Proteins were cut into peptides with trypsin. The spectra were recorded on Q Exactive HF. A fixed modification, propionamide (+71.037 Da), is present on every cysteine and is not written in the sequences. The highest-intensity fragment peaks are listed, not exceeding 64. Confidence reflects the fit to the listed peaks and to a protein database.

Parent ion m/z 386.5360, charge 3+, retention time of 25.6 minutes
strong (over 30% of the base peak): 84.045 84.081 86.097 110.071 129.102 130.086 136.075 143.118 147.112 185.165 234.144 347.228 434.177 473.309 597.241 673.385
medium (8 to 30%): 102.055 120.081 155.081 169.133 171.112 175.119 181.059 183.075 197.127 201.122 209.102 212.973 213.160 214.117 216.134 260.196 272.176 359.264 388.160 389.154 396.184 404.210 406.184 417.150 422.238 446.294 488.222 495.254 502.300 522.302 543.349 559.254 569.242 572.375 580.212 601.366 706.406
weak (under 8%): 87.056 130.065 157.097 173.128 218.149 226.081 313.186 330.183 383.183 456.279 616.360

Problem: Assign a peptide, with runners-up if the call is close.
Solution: ENAHYPVLSK - 0.99

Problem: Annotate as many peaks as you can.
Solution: 86.10 imm. L/I | 147.11 y1+ | 597.24 b5-H2O+ | 347.23 y3+ | 234.14 y2+ | 129.10 y1-H2O+ | 136.08 imm. Y | 434.18 b4-H2O+ | 84.08 imm. K-NH3 | 84.05 imm. E-H2O | 110.07 imm. H | 185.17 int. VL-CO | 130.09 y1-NH3+ | 102.06 a1+ | 406.18 b7++ | 216.13 y2-H2O+ | 213.16 int. VL | 543.35 y5+ | 272.18 y5++ | 446.29 y4+ | 197.13 int. PV | 201.12 int. LS | 706.41 y6+ | 209.10 int. AH | 169.13 int. PV-CO | 422.24 y7++ | 226.08 b2-H2O+ | 173.13 int. LS-CO | 87.06 imm. N

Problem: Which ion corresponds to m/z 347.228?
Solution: That peak, m/z 347.228, is y3+: the last 3 residues (LSK), charge 1+.